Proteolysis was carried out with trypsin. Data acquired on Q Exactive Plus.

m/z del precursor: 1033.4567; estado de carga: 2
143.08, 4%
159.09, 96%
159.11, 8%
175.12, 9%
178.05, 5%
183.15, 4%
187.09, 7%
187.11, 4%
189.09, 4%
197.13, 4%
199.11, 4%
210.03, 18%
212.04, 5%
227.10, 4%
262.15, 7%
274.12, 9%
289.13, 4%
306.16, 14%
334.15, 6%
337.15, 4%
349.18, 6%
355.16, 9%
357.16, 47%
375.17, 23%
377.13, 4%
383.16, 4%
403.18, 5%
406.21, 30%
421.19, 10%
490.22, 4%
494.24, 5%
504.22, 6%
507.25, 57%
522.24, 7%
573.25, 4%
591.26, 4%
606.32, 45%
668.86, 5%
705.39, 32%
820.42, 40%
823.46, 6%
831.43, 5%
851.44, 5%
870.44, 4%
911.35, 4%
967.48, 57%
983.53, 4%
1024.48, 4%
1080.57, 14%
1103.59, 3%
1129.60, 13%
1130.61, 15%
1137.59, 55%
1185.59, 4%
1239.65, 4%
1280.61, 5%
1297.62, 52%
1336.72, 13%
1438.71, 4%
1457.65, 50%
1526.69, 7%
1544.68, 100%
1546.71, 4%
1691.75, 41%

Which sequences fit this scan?
  TSWFSC(cam)C(cam)GLFDVVTGSSR: very strong

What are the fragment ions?
- y14, 1544.68
- imm. W, 159.09
- y9, 967.48
- y5, 507.25
- y11, 1137.59
- y12, 1297.62
- y13, 1457.65
- b3-H2O, 357.16
- y6, 606.32
- y15, 1691.75
- y8, 820.42
- y7, 705.39
- y4, 406.21
- b3, 375.17
- y10, 1080.57
- internal WF-CO, 306.16
- internal SWF, 421.19
- y1, 175.12
- internal SW, 274.12
- b4, 522.24
- y2, 262.15
- b4-H2O, 504.22
- internal WF, 334.15
- y3, 349.18
- a4, 494.24
- y12-NH3, 1280.61
- internal SWF-H2O, 403.18
- b5-H2O, 591.26
- b2, 189.09

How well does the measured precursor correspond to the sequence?
The calculated value is m/z 1033.4589, and the resulting error is -2.2 ppm.

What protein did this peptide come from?
Uncharacterized protein (AXX17_At4g21220, A0A178V330), residues 246 to 263; number of other genes with the same peptide: 3.

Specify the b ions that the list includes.
b2, b3 and b4.